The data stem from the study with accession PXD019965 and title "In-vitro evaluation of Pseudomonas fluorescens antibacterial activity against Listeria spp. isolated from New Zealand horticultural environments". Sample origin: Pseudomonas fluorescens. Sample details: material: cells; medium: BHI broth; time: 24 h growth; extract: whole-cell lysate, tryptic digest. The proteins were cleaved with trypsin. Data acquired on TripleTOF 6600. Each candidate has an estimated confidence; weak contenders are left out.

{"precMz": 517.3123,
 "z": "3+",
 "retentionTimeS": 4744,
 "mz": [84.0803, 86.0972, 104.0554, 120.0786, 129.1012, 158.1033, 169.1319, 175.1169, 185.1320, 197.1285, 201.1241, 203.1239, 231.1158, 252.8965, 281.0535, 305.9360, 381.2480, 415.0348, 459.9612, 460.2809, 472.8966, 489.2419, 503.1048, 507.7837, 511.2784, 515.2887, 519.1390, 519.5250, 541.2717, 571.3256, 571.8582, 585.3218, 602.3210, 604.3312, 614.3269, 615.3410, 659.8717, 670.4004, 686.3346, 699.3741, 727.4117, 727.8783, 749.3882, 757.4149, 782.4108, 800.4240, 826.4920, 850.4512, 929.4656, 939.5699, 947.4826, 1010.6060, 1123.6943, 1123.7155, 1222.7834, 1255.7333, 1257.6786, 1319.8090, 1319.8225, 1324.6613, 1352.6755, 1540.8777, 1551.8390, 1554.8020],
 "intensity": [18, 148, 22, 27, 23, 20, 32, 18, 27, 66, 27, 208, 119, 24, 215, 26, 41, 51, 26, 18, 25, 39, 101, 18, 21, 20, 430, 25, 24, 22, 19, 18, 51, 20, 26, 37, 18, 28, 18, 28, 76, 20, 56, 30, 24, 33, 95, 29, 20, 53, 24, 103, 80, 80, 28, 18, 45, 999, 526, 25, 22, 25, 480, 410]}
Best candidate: MVPVIALVGRPNVGK 99%
Chemical formula: C70H124N20O17S | Precursor error: -1.5 ppm | Bonds covered: 8 of 14 | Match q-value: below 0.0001 | Protein match: GTPase Der (der, Q3K7C0)
Peak assignments:
imm K-NH3 84.0803
imm L/I 86.0972
imm M 104.0554
y1-H2O 129.1012
a2 203.1239
b2 231.1158
int. PVIA 381.2480
y6 670.4004
y7 727.4117
y8 826.4920
y9 939.5699
y10 1010.6060
y11 1123.6943
y12 1222.7834
y13 1319.8225